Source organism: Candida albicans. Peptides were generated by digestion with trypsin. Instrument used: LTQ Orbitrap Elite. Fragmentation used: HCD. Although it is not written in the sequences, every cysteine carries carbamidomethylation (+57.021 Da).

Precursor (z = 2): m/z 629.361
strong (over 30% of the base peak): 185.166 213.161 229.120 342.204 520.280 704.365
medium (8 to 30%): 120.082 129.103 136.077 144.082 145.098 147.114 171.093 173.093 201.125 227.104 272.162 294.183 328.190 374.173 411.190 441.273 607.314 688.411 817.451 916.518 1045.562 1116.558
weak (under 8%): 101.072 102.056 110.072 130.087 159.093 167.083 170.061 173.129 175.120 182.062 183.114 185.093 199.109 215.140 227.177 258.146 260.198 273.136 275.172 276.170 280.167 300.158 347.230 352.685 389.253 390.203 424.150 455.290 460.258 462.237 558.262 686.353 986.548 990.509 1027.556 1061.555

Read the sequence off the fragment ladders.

With a charge of 2+, the precursor at m/z 629.361 amounts to 1256.707 Da as a neutral molecule.

Starting from water plus a proton (19.018), the y series reads from the C-terminus:
y1 147.114: +128.096 = K
y2 294.183: +147.069 = F
y4 520.280: +226.097 = tentatively E + P, order unknown
y5 607.314: +87.034 = S
y6 704.365: +97.051 = P
y7 817.451: +113.086 = L/I
y8 916.518: +99.067 = V
y9 1045.562: +129.044 = E
MH+ - last y ion: 212.15 = tentatively L/I + V, order unknown

b ions in order from the N-terminus, measured from a proton (1.007):
b2 213.161: +212.154 = tentatively L/I + V, order unknown
b3 342.204: +129.043 = E
b4 441.273: +99.069 = V

What the steps support is [212.154 Da]EVLPS[226.097 Da]FK; they leave the rest open. L = Leu or Ile.

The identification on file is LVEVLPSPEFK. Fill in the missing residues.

The gap of 212.154 is LV, calculated 212.152.
The gap of 226.097 is PE, calculated 226.095.
The whole peptide comes to 1256.702 Da, against 1256.707 measured.

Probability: 0.99
Identified fragments:
m/z 147.114: y1
m/z 294.183: y2
m/z 520.280: y4
m/z 607.314: y5
m/z 704.365: y6
m/z 352.685: y6++
m/z 817.451: y7
m/z 916.518: y8
m/z 1045.562: y9
m/z 213.161: b2
m/z 342.204: b3
m/z 441.273: b4
m/z 129.103: y1-H2O
m/z 130.087: y1-NH3
m/z 276.170: y2-H2O
m/z 686.353: y6-H2O
m/z 1027.556: y9-H2O
m/z 185.166: a2
m/z 167.083: internal-PS-H2O
m/z 185.093: internal-PS
m/z 199.109: internal-PE-CO
m/z 201.125: internal-VE-CO
m/z 227.104: internal-PE
m/z 229.120: internal-VE
m/z 328.190: internal-VEV
m/z 374.173: internal-PEF
m/z 411.190: internal-PSPE
m/z 558.262: internal-PSPEF
m/z 102.056: immonium E
m/z 120.082: immonium F